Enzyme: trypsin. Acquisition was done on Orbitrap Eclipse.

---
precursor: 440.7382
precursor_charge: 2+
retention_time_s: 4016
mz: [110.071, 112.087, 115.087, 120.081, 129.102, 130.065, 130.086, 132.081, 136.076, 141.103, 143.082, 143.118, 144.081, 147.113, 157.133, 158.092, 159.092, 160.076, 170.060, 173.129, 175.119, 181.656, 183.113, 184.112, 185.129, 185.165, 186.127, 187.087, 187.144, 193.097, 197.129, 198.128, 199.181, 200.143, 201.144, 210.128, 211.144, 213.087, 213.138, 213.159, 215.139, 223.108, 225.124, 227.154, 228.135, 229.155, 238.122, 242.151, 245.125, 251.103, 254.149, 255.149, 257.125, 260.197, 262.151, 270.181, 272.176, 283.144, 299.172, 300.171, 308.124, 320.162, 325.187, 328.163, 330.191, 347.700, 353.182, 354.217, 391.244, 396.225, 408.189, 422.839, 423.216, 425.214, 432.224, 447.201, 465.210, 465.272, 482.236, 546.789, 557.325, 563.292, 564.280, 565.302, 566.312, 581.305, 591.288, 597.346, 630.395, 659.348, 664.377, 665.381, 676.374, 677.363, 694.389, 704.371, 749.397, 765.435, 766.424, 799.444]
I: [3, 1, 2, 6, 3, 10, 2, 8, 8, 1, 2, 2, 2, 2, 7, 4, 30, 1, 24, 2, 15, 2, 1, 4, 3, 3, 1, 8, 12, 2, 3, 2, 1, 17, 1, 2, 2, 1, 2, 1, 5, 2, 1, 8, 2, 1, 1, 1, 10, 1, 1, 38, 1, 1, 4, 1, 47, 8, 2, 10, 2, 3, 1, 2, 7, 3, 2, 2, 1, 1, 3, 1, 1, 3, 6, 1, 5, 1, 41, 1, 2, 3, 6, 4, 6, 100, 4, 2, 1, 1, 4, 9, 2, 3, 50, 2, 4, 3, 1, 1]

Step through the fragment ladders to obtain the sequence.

For the precursor at m/z 440.7382 in charge state 2+, the neutral mass is 879.462 Da.

y series, reading in from the C-terminus, initial value water plus a proton (19.018):
y1 175.119: +156.101 = R
y2 262.151: +87.032 = S
y3 425.214: +163.063 = Y
y4 482.236: +57.022 = G
y5 581.305: +99.069 = V
y6 694.389: +113.084 = L/I
Mass difference, last y ion to MH+: 186.08 = W

Matched peptide: WLVGYSR. Calculated mass: 879.460 Da. The steps do not tell L from I, so the letters chosen there are not shown by the ladders.

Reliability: 0.99
Fragment matches: imm. R-NH3 = 112.09 | imm. Y = 136.08 | y1-NH3 = 158.09 | imm. W = 159.09 | y1 = 175.12 | int(LV-CO) = 185.17 | int(LV) = 213.16 | int(YS-CO) = 223.11 | y2-NH3 = 245.13 | int(YS) = 251.10 | y2 = 262.15 | int(LVG) = 270.18 | a2 = 272.18 | b2 = 300.17 | int(GYS) = 308.12 | int(VGY) = 320.16 | y6++ = 347.70 | y3-NH3 = 408.19 | y3 = 425.21 | prec-NH3++ = 432.22 | y4-NH3 = 465.21 | y4 = 482.24 | y5-H2O = 563.29 | y5-NH3 = 564.28 | y5 = 581.31 | y6-H2O = 676.37 | y6-NH3 = 677.36 | y6 = 694.39